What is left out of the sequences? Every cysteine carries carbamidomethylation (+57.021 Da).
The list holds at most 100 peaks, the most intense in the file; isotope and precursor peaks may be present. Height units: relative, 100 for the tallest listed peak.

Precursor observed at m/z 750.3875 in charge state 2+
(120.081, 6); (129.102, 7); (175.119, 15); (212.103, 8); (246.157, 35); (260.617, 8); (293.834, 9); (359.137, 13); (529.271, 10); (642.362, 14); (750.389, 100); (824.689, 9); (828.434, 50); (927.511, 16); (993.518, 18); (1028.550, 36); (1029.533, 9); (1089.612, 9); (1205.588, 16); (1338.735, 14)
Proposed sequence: PGGM(+15.99)LTVWLAPDAR
Probability correct: 0.85
Not ruled out: P(+15.99)GGMLTVWLAPDAR (0.15)
The site of the modification is ambiguous.
Mods: oxidation on M4 | Mass error: +0.1 ppm | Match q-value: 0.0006 | Species: Trichoplusia ni | Order taken from the database: P1-G3, A10-D12
Identified fragments, assuming the first: 175.119 is y1; 212.103 is b3; 246.157 is y2; 359.137 is b4; 529.271 is y5; 642.362 is y6; 750.389 is precursor++; 828.434 is y7; 927.511 is y8; 1028.550 is y9

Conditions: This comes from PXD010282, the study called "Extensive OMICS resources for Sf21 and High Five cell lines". The study covers Spodoptera frugiperda and Trichoplusia ni. For digestion, trypsin was used. The peak lists were processed by MaxQuant, which moves fragments of known charge to their 1+ m/z.